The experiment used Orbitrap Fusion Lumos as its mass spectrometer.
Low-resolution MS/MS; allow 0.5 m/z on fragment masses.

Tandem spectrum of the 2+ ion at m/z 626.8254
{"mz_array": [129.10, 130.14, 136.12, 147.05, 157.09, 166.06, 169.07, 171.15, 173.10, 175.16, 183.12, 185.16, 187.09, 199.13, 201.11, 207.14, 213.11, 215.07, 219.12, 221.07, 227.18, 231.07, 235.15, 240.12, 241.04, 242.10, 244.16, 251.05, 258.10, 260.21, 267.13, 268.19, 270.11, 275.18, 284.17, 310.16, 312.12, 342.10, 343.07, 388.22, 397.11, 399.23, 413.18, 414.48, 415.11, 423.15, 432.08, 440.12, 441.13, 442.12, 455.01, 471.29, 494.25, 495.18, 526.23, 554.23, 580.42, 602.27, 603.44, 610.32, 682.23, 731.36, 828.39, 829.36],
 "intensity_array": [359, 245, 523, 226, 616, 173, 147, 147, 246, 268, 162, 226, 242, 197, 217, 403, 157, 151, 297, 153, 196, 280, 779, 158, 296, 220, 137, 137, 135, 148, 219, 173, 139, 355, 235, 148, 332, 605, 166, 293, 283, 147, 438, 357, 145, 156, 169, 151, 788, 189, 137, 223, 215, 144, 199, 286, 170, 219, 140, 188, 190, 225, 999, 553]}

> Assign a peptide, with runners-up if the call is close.
(pyro)-QEAIPEDVIQK [very high, 99%]

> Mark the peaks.
828.39 y7 | 829.36 y7 iso1 | 129.10 y1-H2O | 275.18 y2 | 312.12 b3 | 241.04 b2 | 388.22 y3 | 397.11 a4 | 284.17 a3 | 147.05 y1 | 731.36 y6 | 471.29 y8(2+) | 602.27 y5 | 213.11 a2 | 258.10 y2-NH3

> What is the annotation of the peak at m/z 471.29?
For m/z 471.29, the assignment is y8(2+): the last 8 residues (IPEDVIQK), charge 2+.

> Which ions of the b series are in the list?
b2 and b3.

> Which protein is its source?
Insulin-degrading enzyme (Ide, P35559), residues 502 to 512.